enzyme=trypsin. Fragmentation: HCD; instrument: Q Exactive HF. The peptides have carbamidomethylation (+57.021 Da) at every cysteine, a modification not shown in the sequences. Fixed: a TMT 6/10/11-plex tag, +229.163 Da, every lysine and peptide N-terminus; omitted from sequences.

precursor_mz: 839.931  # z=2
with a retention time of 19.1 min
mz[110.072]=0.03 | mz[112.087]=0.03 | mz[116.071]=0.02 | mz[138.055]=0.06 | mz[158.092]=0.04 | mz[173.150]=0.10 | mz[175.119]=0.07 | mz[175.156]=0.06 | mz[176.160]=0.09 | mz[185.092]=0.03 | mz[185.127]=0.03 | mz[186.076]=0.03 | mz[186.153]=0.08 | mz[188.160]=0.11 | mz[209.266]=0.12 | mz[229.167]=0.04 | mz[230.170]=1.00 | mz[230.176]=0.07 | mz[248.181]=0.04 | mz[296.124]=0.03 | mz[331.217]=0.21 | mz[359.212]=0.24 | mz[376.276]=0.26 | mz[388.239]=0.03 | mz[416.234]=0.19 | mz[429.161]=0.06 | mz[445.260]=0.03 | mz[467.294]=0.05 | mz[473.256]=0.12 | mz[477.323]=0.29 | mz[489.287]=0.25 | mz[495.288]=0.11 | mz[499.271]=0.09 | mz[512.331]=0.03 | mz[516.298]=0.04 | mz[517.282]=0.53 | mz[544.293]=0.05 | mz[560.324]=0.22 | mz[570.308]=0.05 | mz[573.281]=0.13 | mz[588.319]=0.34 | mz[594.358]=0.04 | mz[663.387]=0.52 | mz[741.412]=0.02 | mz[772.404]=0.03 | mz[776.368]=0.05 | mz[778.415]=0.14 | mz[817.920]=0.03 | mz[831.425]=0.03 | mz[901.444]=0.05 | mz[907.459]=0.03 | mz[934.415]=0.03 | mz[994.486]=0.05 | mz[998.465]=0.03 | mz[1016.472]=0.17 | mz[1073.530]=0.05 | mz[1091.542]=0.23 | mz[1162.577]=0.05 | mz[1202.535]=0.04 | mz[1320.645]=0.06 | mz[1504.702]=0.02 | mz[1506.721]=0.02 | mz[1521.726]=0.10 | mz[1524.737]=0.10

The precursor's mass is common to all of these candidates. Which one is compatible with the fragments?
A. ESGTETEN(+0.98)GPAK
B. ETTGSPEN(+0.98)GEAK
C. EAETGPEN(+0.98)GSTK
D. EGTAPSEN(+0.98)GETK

D, EGTAPSEN(+0.98)GETK.

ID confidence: 0.99
Interpreted peaks: 185.092 [internal PS] | 230.170 [whole tag] | 331.217 [a1] | 359.212 [b1] | 376.276 [y1] | 388.239 [a2] | 416.234 [b2] | 429.161 [internal PSEN(+0.98)] | 477.323 [y2] | 489.287 [a3] | 499.271 [b3-H2O] | 517.282 [b3] | 560.324 [a4] | 570.308 [b4-H2O] | 573.281 [y9-NH3 2+] | 588.319 [b4] | 663.387 [y4] | 772.404 [b6] | 778.415 [y5] | 901.444 [b7] | 907.459 [y6] | 994.486 [y7] | 998.465 [b8-H2O] | 1016.472 [b8] | 1073.530 [y8-H2O] | 1091.542 [y8] | 1162.577 [y9] | 1202.535 [b10] | 1320.645 [y11]